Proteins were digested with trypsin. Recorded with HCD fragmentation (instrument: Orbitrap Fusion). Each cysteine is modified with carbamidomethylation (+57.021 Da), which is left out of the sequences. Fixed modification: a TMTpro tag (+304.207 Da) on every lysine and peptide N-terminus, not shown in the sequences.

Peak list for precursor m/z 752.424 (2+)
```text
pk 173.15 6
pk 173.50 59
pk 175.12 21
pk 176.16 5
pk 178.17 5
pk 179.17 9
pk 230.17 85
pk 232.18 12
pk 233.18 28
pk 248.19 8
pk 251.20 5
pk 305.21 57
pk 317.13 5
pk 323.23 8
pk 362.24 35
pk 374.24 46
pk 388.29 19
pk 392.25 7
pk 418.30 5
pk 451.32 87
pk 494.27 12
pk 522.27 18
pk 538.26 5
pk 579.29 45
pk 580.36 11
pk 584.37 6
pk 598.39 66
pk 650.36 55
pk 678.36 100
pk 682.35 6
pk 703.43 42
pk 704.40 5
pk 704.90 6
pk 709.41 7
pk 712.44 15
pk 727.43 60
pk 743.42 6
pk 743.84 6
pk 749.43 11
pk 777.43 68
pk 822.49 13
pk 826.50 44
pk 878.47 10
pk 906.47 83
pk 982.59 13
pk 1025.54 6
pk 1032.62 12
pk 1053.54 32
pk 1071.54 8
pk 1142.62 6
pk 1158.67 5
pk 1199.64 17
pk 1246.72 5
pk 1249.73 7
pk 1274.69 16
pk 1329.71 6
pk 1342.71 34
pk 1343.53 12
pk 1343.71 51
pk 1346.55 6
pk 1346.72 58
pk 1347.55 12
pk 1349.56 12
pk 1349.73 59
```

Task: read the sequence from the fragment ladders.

The precursor sits at m/z 752.424 with charge 2+, so the neutral mass is 1502.833 Da.

The y ladder begins at 19.018 (water plus a proton) and is read from the C-terminus:
y1 451.32: +432.30 = K(+304.21)
y2 598.39: +147.07 = F
y3 727.43: +129.04 = E
y4 826.50: +99.07 = V
y ion 982.59: +156.09 = possibly R, or G + V (order not shown)
y ion 1142.62: +160.03 = C(+57.02)
MH+ minus the last y ion: 361.22 = G with the terminal +304.21

We read the b series from the N-terminus, starting from a proton (1.007):
b1 362.24: +361.23 = G with the terminal +304.21
b2 522.27: +160.03 = C(+57.02)
b3 579.29: +57.02 = G
b4 678.36: +99.07 = V
b5 777.43: +99.07 = V
b6 906.47: +129.04 = E
b7 1053.54: +147.07 = F
From: last b ion; to: whole peptide (MH+ - H2O); difference: 432.29 = K(+304.21)

The peptide in the match is GCGVVEFK, at 1502.841 Da by calculation.

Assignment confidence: 0.99
Peaks accounted for: y1 = 451.32 | y2 = 598.39 | y3 = 727.43 | y4 = 826.50 | y6 = 982.59 | y7 = 1142.62 | b1 = 362.24 | b2 = 522.27 | b3 = 579.29 | b4 = 678.36 | b5 = 777.43 | b6 = 906.47 | b7 = 1053.54 | a2 = 494.27 | a4 = 650.36 | a5 = 749.43 | a6 = 878.47 | a7 = 1025.54 | p-H2O++ = 743.42 | internal CGV = 317.13 | whole tag = 305.21